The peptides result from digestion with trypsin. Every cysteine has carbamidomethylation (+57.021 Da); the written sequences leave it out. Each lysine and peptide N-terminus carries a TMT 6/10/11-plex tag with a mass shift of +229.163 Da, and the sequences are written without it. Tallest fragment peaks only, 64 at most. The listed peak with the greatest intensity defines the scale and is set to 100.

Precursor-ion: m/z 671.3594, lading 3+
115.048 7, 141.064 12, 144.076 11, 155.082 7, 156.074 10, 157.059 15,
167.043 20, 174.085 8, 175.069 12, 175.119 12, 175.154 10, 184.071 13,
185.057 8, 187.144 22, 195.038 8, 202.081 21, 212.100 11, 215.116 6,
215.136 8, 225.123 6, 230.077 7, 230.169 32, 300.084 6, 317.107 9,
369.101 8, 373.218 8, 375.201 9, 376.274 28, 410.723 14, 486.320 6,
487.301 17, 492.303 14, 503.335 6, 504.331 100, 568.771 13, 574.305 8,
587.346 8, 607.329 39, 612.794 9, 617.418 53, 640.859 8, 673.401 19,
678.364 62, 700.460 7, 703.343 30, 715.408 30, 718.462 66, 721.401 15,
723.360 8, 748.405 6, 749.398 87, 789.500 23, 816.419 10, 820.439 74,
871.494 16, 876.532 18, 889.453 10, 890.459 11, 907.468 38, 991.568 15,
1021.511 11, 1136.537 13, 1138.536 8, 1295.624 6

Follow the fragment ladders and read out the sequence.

A precursor at m/z 671.3594 with charge 3+ means a neutral mass of 2011.056 Da.

In the y series, reading runs from the C-terminus and begins at water plus a proton (19.018):
y1 376.274: +357.256 = K(+229.16)
y2 504.331: +128.057 = Q
y3 617.418: +113.087 = L/I
y4 718.462: +101.044 = T
y5 789.500: +71.038 = A
y6 876.532: +87.032 = S
The whole peptide (MH+) lies 1135.53 above the last y ion, matching unidentified residues

Here is the b series, read from the N-terminus and starting from a proton (1.007):
b2 492.303: +491.296 = a gap that could be V + Y, after taking off the terminal +229.16
b3 607.329: +115.026 = D
b4 678.364: +71.035 = A
b5 749.398: +71.034 = A
b6 820.439: +71.041 = A
b7 907.468: +87.029 = S
b8 1021.511: +114.043 = N
b9 1136.537: +115.026 = D

That gives <491.296>DAAASNDSATLQK; these steps do not settle the rest. Each L may be isoleucine.

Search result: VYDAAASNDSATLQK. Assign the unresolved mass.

491.296 Da is [TMT6plex]-VY, whose residues add up to 491.295.
Total: 2011.063 Da calculated, 2011.056 Da from the precursor.

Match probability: 99%
Annotated peaks: y1 = 376.27, y2 = 504.33, y3 = 617.42, y4 = 718.46, y5 = 789.50, y6 = 876.53, b2 = 492.30, b3 = 607.33, b4 = 678.36, b5 = 749.40, b6 = 820.44, b7 = 907.47, b8 = 1021.51, b9 = 1136.54, y2-H2O = 486.32, y2-NH3 = 487.30, b7-H2O = 889.45, a5 = 721.40, SN-CO internal = 174.09, SN-H2O internal = 184.07, SN internal = 202.08, ND internal = 230.08, SND internal = 317.11, cleaved tag = 230.17, b7-H2O iso1 = 890.46